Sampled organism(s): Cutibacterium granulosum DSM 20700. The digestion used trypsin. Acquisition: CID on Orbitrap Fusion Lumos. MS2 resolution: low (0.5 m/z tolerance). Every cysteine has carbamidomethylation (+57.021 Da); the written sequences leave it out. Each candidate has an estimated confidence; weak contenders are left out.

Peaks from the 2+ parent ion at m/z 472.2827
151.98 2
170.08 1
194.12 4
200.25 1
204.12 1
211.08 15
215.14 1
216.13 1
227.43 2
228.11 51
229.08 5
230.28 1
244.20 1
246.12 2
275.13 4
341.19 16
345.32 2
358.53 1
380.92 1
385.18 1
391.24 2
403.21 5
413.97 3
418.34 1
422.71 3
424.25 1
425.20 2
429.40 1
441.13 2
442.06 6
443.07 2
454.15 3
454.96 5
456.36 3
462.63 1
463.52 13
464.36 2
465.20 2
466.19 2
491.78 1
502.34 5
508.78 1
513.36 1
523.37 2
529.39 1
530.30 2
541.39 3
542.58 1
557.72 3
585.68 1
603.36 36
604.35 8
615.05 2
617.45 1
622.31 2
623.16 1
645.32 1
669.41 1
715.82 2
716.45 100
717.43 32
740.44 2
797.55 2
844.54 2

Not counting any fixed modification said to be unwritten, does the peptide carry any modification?
None to report.

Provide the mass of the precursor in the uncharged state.
That works out to 942.551 Da: (m/z − 1.00728) × 2.

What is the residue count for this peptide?
9 residues.

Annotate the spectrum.
211.08: b2-NH3+, 228.11: b2+, 275.13: y3+, 341.19: b3+, 403.21: y4+, 422.71: y8++, 463.52: parent-H2O++, 502.34: y5+, 523.37: b5-H2O+, 541.39: b5+, 542.58: b5+ isotope, 603.36: y6+, 604.35: y6+ isotope, 716.45: y7+, 717.43: y7+ isotope, 740.44: b7+, 844.54: y8+

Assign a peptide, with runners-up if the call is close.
{"VQITVQAGK": "99%"}

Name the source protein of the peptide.
Large ribosomal subunit protein bL9 (rplI, A0A9X5R3K1), residues 77 to 85.

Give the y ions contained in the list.
y3, y4, y5, y6, y7 and y8.